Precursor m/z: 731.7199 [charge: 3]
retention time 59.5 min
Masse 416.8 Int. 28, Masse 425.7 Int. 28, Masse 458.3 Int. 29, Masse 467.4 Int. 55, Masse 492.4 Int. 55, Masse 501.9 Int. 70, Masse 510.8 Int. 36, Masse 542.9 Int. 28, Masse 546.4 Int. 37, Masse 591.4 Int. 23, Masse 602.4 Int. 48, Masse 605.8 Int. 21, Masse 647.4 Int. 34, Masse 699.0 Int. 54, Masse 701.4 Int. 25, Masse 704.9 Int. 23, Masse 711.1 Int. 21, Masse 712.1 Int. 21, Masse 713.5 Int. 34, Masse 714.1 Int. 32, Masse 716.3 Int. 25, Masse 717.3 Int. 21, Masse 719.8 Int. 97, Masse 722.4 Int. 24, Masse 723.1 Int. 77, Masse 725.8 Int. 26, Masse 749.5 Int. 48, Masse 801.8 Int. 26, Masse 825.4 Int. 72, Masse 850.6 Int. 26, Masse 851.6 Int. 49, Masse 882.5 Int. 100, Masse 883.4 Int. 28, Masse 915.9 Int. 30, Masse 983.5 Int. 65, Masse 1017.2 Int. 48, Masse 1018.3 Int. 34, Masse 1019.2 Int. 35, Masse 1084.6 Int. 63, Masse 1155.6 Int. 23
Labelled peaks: {"y5": 591.4, "y7": 825.4, "y8": 882.5, "y9": 983.5, "y9++": 492.4, "y10": 1084.6, "y10++": 542.9, "y11": 1155.6, "y14++": 723.1, "b3": 602.4, "b4": 749.5, "b5": 850.6, "b5++": 425.7, "b9++": 605.8, "b13++": 801.8, "b14++": 851.6, "b15++": 915.9, "b10-H2O++": 647.4, "p-H2O+++": 725.8, "y8 isotope": 883.4}
Proposed peptide: [TMTpro]-SPLFTTSATTGPHVESTR
Posterior probability: 99%
Modified residues: a TMTpro tag on the N-terminus
Chemical formula: C89[13C]7H154N24[15N]2O32
Monoisotopic mass: 2192.1398 Da
Backbone bonds with an ion: 11 of 17
Order not shown by the fragments: S1-L3, T6-S7, P12-H13, S16-R18

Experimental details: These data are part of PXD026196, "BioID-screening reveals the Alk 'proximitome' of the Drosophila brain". The sample comes from Drosophila melanogaster. The study maps proteins in proximity to the receptor tyrosine kinase Alk in the Drosophila larval brain by in vivo proximity labelling with BirA*, TurboID and miniTurbo fused to endogenous Alk via CRISPR/Cas9 knock-in. Biotinylated proteins were enriched on streptavidin and quantified by multiplexed TMTpro LC-MS/MS against control brains. Sample conditions: material: larval brain; extract: streptavidin pull-down of biotinylated proteins. The protease here was trypsin. The fragmentation method was CID, and the measurements were made on Orbitrap Fusion Lumos. The fragment scans are low resolution (about ±0.5 m/z).